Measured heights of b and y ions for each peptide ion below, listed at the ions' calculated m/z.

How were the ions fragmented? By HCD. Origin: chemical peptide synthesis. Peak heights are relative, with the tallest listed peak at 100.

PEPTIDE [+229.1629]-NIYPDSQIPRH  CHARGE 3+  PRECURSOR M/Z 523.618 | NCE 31
156.077 14 y1
205.119 7 y3(2+)
261.661 3 y4(2+)
312.178 3 y2
344.213 15 b1
369.206 7 y6(2+)
409.231 92 y3
457.297 100 b2
475.246 19 y8(2+)
522.315 24 y4
556.778 1 y9(2+)
620.361 73 b3
650.373 9 y5
707.388 4 b10(2+)
737.405 15 y6
832.440 13 b5
852.432 10 y7
919.472 5 b6
949.485 19 y8
1047.531 9 b7

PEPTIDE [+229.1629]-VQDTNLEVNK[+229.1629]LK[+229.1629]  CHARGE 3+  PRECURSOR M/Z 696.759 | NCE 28
329.239 35 b1
376.276 32 y1
423.812 9 y3(2+)
457.297 13 b2
480.834 24 y4(2+)
489.360 22 y2
530.368 59 y5(2+)
572.324 65 b3
594.889 9 y6(2+)
651.431 9 y7(2+)
708.453 8 y8(2+)
758.977 100 y9(2+)
800.459 25 b10(2+)
816.490 13 y10(2+)
857.001 18 b11(2+)
880.520 46 y11(2+)
900.499 6 b6
960.661 7 y4
1029.541 14 b7
1128.610 6 b8

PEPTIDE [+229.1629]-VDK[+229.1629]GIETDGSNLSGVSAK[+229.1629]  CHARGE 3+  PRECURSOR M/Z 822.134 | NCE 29
376.276 67 y1
444.266 17 b2
447.313 17 y2
534.345 67 y3
550.839 17 b6(2+)
658.877 100 b8(2+)
687.387 17 b9(2+)
690.435 50 y5
730.904 17 b10(2+)
777.467 67 y6
787.925 83 b11(2+)
844.467 50 b12(2+)
887.983 33 b13(2+)
890.551 17 y7
916.494 33 b14(2+)
966.028 17 b15(2+)
1011.068 17 y16(2+)
1148.647 33 y10

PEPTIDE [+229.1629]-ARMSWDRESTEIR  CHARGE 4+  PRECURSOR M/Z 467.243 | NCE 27
175.119 14 y1
229.158 5 b2(2+)
288.203 48 y2
378.201 10 b7(3+)
417.246 10 y3
445.738 19 y7(2+)
488.747 24 b6(2+)
503.252 5 y8(2+)
526.923 100 b11(3+)
564.617 14 b12(3+)
596.291 10 y9(2+)
605.325 5 y5
639.807 14 y10(2+)
705.328 5 y11(2+)

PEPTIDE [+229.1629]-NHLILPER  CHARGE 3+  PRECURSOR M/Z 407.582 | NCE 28
175.119 17 y1
201.111 5 y3(2+)
241.140 35 b2(2+)
257.653 2 y4(2+)
297.682 50 b3(2+)
304.162 2 y2
344.213 16 b1
354.224 16 b4(2+)
401.214 57 y3
410.766 3 b5(2+)
481.272 100 b2
514.298 53 y4
594.356 17 b3
627.382 48 y5
707.440 3 b4
740.466 4 y6

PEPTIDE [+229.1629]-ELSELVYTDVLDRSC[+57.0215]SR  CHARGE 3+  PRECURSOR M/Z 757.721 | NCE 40
175.119 27 y1
262.151 8 y2
333.161 60 y5(2+)
359.213 38 b1
390.674 3 y6(2+)
422.182 7 y3
447.217 3 y7(2+)
472.297 18 b2
496.751 80 y8(2+)
509.214 29 y4
554.264 6 y9(2+)
559.329 20 b3
665.315 10 y5
686.320 6 y11(2+)
688.371 100 b4
735.854 4 y12(2+)
792.396 7 y13(2+)
801.456 77 b5
900.524 32 b6
956.975 7 y16(2+)
1049.022 3 b16(2+)
1279.662 4 b9

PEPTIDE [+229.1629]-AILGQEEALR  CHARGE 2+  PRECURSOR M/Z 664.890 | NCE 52
175.119 73 y1
288.203 8 y2
301.207 100 b1
359.240 14 y3
414.291 53 b2
488.283 6 y4
527.375 22 b3
584.397 15 b4
617.325 1 y5
712.456 8 b5
802.405 2 y7
841.498 4 b6
915.489 1 y8

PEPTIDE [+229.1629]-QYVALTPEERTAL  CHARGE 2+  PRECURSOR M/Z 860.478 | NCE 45
132.102 3 y1
203.139 3 y2
358.229 100 b1
460.288 15 y4
521.292 66 b2
589.330 19 y5
620.361 47 b3
691.398 49 b4
804.482 18 b5
815.426 10 y7
905.529 5 b6
916.473 4 y8
1029.557 3 y9
1100.595 4 y10
1199.663 2 y11
1362.726 2 y12

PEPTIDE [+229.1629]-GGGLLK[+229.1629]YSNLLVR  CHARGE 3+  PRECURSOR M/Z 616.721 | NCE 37
175.119 71 y1
274.187 6 y2
287.192 6 b1
387.271 6 y3
401.235 6 b3
492.834 44 b6(2+)
500.355 4 y4
514.319 19 b4
574.366 15 b7(2+)
611.379 17 y8(2+)
614.398 4 y5
617.882 15 b8(2+)
627.403 12 b5
667.922 8 y9(2+)
674.903 100 b9(2+)
701.430 12 y6
724.464 2 y10(2+)
731.445 87 b10(2+)
752.974 4 y11(2+)
781.485 10 y12(2+)
787.987 62 b11(2+)
837.521 37 b12(2+)
864.494 17 y7
1221.752 2 y8
1461.883 2 b10

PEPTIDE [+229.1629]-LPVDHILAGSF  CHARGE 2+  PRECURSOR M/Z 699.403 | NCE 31
166.086 12 y1
253.118 3 y2
310.140 1 y3
343.254 9 b1
381.177 1 y4
396.234 100 b5(2+)
452.776 58 b6(2+)
494.261 4 y5
509.318 34 b7(2+)
539.375 3 b3
544.837 20 b8(2+)
573.348 10 b9(2+)
607.345 2 y6
616.864 28 b10(2+)
654.402 39 b4
791.461 35 b5
904.545 11 b6
1017.629 4 b7
1055.552 3 y10
1232.720 1 b10